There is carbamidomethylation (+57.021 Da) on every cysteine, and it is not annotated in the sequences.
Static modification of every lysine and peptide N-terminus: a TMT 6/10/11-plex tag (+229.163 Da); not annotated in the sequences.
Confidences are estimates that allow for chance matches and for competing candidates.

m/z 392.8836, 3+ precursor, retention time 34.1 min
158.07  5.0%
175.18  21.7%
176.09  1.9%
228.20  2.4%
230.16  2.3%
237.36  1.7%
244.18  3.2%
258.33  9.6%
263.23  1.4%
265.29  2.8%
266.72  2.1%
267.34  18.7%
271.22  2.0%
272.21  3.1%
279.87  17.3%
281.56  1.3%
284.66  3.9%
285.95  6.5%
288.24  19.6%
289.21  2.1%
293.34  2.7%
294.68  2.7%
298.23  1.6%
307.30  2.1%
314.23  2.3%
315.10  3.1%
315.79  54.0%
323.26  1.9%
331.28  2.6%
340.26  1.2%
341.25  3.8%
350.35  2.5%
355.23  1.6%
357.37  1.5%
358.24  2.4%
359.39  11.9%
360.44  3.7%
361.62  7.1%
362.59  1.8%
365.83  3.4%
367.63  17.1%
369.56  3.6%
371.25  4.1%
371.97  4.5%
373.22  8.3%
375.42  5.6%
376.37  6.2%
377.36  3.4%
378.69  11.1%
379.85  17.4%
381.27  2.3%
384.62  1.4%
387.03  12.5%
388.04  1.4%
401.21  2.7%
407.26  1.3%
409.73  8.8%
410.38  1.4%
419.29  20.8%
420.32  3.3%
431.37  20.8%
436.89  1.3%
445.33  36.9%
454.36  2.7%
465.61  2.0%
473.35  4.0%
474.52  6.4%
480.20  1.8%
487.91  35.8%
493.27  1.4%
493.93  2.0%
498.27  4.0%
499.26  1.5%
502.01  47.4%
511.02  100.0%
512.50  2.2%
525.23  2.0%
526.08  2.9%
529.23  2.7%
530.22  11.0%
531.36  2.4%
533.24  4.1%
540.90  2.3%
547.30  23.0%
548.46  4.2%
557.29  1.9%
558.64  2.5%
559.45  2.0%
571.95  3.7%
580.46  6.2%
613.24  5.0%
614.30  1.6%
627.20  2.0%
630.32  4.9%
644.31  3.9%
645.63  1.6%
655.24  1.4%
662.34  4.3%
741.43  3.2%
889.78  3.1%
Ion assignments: 175.18: y1, 288.24: y2, 419.29: y3, 547.30: y4, 662.34: y5, 409.73: y6^2+, 359.39: b1, 258.33: b2^2+, 630.32: b3, 315.79: b3^2+, 379.85: b4^2+, 445.33: b5^2+, 502.01: b6^2+, 331.28: a1, 387.03: parent-H2O^3+, 360.44: b1 isotope, 420.32: y3 isotope, 548.46: y4 isotope
Rank 1: ERDQMIR [firm]
Error: +0.5 ppm; Intensity explained: 41%; Cleavages seen: 6 of 6; Protein match: Uncharacterized protein (PAPYR_7483, A0ABQ8UD57); Residues: 906-912; Species: Paratrimastix pyriformis; Neutral mass: 1175.629 Da; Order not shown by the fragments: none

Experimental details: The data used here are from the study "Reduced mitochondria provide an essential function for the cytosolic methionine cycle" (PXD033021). Source species: Paratrimastix pyriformis. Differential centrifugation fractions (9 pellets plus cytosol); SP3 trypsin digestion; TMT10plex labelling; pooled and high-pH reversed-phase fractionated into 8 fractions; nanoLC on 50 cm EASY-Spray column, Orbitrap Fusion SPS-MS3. Conditions of this sample: material: cells; tmt channels: differential centrifugation subcellular fractions (LOPIT). Proteins were proteolysed with trypsin. Spectra were recorded on Orbitrap Fusion using CID fragmentation. Expect fragment mass errors of up to 0.5 m/z.